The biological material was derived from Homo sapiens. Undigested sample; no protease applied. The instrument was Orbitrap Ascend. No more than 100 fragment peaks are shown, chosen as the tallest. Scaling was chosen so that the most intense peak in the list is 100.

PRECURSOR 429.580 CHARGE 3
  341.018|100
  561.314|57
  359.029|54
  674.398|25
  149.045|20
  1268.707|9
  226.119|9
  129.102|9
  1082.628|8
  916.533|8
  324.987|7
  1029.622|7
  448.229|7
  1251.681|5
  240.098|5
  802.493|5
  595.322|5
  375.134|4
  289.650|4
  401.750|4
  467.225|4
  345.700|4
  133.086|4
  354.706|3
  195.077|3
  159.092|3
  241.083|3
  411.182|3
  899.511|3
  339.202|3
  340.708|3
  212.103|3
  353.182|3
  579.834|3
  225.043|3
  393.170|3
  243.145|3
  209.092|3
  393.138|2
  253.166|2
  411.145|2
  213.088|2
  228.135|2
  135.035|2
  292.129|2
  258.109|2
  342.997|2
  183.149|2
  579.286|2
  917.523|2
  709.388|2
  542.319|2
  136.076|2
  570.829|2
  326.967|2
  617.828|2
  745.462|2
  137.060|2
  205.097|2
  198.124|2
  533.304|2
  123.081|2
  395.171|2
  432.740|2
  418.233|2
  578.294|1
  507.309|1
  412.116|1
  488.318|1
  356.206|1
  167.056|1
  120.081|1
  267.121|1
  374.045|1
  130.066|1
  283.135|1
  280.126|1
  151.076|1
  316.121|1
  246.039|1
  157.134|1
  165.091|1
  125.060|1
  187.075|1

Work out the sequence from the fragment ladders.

Precursor m/z 429.580 at 3+ works out to 1285.718 Da neutral mass.

The y series goes from the C-terminus, and its starting value is water plus a proton (19.018):
y1 205.097: +186.079 = W
y2 292.129: +87.032 = S
y3 448.229: +156.100 = R
y4 561.314: +113.085 = L/I
y5 674.398: +113.084 = L/I
y6 802.493: +128.095 = K
y7 916.533: +114.040 = N
y8 1029.622: +113.089 = L/I
Whole peptide (MH+) minus the last y ion: 257.10 = maybe A + W, or E + Q; order not shown

b series, reading in from the N-terminus, initial value a proton (1.007):
b2 258.109: +257.102 = maybe A + W, or E + Q; order not shown
b ion 1082.628: +824.519 = unidentified residues
From the end of the b ladder to the whole peptide (MH+, less water): 186.09 = W

Result: {257.102}LNKLLRSW, incomplete where a mass is shown. Any L could be I.

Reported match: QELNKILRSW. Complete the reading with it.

QE weighs 257.101, for the gap of 257.102.
Peptide mass: 1285.714 Da (calculated).

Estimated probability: 99%
Ion assignments: 159.092 W immonium | 205.097 y1 | 240.098 b2-H2O | 241.083 b2-NH3 | 258.109 b2 | 292.129 y2 | 353.182 b3-H2O | 354.706 b6-H2O 2+ | 401.750 y6 2+ | 448.229 y3 | 467.225 b4-H2O | 533.304 b9-NH3 2+ | 561.314 y4 | 570.829 y9-H2O 2+ | 579.834 y9 2+ | 595.322 b5-H2O | 674.398 y5 | 709.388 b6-NH3 | 802.493 y6 | 899.511 y7-NH3 | 916.533 y7 | 1029.622 y8 | 1082.628 b9